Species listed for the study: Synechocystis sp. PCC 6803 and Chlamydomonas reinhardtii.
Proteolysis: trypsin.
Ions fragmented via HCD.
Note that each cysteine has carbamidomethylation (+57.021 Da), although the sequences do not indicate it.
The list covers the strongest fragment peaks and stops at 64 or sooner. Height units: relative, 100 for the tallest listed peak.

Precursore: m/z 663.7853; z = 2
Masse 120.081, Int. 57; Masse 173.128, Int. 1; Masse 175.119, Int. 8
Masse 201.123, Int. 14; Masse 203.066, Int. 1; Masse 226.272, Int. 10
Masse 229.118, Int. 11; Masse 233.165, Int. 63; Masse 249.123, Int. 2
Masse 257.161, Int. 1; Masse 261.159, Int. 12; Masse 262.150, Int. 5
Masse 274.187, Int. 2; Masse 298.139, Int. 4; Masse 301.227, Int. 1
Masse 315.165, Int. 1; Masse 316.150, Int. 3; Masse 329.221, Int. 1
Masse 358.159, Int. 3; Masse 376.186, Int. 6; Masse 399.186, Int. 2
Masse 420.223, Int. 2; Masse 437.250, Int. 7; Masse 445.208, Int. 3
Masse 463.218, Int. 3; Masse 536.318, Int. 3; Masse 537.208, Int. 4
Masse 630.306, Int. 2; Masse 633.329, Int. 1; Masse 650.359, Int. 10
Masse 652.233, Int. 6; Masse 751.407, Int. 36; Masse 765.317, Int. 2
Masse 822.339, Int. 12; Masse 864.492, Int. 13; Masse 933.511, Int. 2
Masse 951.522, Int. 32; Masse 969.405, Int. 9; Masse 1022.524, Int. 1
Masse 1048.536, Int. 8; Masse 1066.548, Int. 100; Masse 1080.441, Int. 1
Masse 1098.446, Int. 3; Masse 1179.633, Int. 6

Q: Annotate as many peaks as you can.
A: 175.119 y1 +R; 262.150 y2 +S; 537.208 y4 +CD; 652.233 y5 +D; 765.317 y6 +I; 822.339 y7 +G; 969.405 y8 +F; 1098.446 y9 +E; 229.118 b2 +DL; 358.159 b3 +E; 1080.441 y9-H2O; 201.123 a2; 120.081 Imm-F

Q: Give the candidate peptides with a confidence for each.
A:
1. DLEFGIDCDSR	0.99